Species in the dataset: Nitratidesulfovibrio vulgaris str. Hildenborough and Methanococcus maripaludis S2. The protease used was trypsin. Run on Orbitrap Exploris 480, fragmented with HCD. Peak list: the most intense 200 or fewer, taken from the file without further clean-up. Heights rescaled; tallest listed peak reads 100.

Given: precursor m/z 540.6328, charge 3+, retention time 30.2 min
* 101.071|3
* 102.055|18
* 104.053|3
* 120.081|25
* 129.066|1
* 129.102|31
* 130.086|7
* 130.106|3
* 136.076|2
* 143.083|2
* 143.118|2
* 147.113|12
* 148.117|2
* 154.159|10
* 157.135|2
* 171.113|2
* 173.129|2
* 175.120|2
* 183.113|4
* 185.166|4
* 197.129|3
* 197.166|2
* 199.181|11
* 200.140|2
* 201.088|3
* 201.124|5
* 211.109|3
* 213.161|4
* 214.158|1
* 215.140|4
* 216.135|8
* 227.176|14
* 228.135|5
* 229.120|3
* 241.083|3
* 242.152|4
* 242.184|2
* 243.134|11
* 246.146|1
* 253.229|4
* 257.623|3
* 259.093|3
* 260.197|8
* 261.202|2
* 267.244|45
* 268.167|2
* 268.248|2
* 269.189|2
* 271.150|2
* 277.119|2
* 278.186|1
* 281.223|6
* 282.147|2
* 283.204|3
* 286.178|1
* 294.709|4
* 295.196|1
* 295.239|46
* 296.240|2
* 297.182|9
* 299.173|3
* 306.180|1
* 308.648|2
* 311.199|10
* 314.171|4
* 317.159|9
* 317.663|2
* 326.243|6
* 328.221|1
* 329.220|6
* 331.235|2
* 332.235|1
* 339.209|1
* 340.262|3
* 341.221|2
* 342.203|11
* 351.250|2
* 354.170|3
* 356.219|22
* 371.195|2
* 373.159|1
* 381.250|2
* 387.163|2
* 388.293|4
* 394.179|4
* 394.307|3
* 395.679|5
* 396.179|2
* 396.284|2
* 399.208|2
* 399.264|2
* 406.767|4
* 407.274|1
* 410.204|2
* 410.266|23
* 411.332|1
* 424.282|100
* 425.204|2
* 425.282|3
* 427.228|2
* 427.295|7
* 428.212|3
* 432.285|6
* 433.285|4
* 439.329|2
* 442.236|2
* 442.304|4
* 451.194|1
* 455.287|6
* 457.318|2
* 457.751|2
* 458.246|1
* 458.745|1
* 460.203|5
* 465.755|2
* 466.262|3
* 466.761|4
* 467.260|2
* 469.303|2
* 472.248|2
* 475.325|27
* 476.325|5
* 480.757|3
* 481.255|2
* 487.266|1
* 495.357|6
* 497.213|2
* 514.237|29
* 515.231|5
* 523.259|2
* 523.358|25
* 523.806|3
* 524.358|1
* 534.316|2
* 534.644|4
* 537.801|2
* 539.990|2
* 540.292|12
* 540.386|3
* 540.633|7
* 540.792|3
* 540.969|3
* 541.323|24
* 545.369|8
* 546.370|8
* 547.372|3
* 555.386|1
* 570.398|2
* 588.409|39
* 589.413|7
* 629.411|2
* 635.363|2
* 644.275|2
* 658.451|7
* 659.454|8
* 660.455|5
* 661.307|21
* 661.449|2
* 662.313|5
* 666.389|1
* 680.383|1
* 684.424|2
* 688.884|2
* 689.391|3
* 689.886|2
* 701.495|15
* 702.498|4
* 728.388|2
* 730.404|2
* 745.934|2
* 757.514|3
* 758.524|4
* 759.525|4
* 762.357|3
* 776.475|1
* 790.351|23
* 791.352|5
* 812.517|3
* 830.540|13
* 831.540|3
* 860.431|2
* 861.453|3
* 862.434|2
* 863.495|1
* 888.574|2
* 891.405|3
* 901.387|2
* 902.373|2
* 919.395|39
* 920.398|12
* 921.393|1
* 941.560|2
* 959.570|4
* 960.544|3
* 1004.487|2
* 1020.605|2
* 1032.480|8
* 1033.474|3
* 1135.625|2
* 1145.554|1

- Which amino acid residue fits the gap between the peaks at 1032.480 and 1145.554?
  With a residue mass of 113.084, leucine or isoleucine (L/I) matches the gap of 113.074.

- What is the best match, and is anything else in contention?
  NRQDFEEIISKLK [99%]

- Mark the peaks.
  y1+	147.113
y2+	260.197
y3+	388.293
y4+	475.325
y5+	588.409
y5++	294.709
y6+	701.495
y6++	351.250
y7+	830.540
y8+	959.570
b2+	271.150
b3+	399.208
b4+	514.237
b4++	257.623
b5+	661.307
b6+	790.351
b6++	395.679
b7+	919.395
b7++	460.203
b8+	1032.480
b9+	1145.554
y1-H2O+	129.102
y1-NH3+	130.086
y4-H2O+	457.318
y5-H2O+	570.398
y7-H2O++	406.767
y8-H2O+	941.560
b4-NH3+	497.213
b5-NH3+	644.275
b6-NH3++	387.163
b7-H2O+	901.387
b7-NH3+	902.373
b7-H2O++	451.194
b12-H2O++	728.388
a6+	762.357
a8+	1004.487
prec+++	540.633
ISK internal	329.220
EII internal	356.219
IISK internal	442.304
imm. Q	101.071
imm. E	102.055
imm. F	120.081
y1-H2O+ 13C	130.106
y1+ 13C	148.117
y2+ 13C	261.202
b6++ 13C	396.179
y4+ 13C	476.325
prec+++ 13C	540.969
y5+ 13C	589.413
b5+ 13C	662.313
y6+ 13C	702.498
b6+ 13C	791.352
y7+ 13C	831.540
b7+ 13C	920.398
b7+ 13C2	921.393
Looks chimeric with: KINKDMEVLLTAIK (3+), giving y3+ 331.235, y4+ 432.285, y5+ 545.369, y6+ 658.451